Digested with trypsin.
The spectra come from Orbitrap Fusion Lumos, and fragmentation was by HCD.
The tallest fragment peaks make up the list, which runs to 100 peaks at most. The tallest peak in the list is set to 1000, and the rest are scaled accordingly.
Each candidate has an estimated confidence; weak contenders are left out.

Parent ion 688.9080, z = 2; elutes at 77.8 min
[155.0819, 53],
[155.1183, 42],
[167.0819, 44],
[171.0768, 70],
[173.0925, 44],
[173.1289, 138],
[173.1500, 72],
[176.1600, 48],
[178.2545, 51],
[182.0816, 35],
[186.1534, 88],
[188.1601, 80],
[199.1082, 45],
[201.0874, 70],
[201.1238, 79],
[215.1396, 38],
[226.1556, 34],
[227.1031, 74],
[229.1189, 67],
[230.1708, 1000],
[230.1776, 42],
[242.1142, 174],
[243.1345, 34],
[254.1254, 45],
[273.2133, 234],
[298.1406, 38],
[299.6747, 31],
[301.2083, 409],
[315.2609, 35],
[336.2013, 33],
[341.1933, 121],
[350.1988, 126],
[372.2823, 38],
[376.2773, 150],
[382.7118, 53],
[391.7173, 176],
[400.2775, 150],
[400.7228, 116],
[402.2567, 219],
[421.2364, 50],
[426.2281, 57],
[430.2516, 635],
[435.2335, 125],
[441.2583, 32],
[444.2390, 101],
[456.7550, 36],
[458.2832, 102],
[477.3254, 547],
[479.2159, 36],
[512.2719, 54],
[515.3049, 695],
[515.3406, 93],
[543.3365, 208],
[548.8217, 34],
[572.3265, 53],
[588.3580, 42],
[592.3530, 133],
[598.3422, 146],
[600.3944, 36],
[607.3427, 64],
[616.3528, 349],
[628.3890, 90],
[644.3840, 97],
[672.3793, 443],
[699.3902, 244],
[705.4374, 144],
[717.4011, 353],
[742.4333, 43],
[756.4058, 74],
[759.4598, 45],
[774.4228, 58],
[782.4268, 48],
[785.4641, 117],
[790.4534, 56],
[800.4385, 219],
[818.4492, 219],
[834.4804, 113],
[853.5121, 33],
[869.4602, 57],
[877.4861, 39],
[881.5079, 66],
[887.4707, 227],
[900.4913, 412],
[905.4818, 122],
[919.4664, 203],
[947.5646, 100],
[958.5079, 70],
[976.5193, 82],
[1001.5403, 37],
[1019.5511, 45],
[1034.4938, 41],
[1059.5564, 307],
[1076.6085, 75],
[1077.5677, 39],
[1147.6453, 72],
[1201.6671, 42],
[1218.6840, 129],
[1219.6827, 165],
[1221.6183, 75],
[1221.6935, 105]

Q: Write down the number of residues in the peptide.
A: Peptide length = 8 residues.

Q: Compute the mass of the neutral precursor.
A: Neutral mass = 2 × (m/z − 1.00728) = 1375.801 Da.

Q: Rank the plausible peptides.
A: (tmt)-AEIELN(deam)TK(tmt)
How sure: confident

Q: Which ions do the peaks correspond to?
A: 230.1708 [cleaved tag] | 273.2133 [a1] | 301.2083 [b1] | 376.2773 [y1] | 402.2567 [a2] | 430.2516 [b2] | 477.3254 [y2] | 515.3406 [a3] | 543.3365 [b3] | 592.3530 [y3] | 644.3840 [a4] | 672.3793 [b4] | 705.4374 [y4] | 785.4641 [b5] | 834.4804 [y5] | 900.4913 [b6] | 947.5646 [y6] | 1001.5403 [b7] | 1076.6085 [y7]

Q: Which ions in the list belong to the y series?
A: y1, y2, y3, y4, y5, y6 and y7.

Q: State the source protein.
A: Flagellin (Dhaf_4189, B8FTV4), residues 151 to 158.